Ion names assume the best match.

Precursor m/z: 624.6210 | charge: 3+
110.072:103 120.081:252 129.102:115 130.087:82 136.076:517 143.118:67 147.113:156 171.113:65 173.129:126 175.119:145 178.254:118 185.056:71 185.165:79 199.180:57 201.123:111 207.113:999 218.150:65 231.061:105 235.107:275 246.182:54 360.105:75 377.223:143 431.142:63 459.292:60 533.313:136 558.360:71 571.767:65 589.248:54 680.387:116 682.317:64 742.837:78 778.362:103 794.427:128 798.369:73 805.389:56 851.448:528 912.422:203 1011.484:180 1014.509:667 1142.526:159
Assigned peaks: 110.07: imm H | 175.12: y1 | 231.06: b2 | 360.11: b3 | 431.14: b4 | 571.77: y9^2 | 798.37: y6 | 912.42: y7 | 1011.48: y8 | 1142.53: y9
Plausible peptides:
1. DDEAVSIMVNEEDHLR (confident)
Formula: C76H122N22O31S | Error: +2.4 ppm | Matched intensity: 18% | Observed mass: 1870.841 Da | Order not shown by the fragments: V5-I7, E11-L15
Looks chimeric with: SFYGNFGVMVK, 2+, precursor 624.81. Ions: 147.11: y1 | 235.11: b2 | 246.18: y2 | 377.22: y3 | 533.31: y5 | 794.43: y7 | 851.45: y8 | 1014.51: y9

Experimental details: Origin (species): Moorella thermoacetica ATCC 39073. Experimental condition: strain: ATCC 39073. Proteins were subjected to digestion with trypsin. MS/MS on Orbitrap Fusion Lumos, fragmentation by HCD.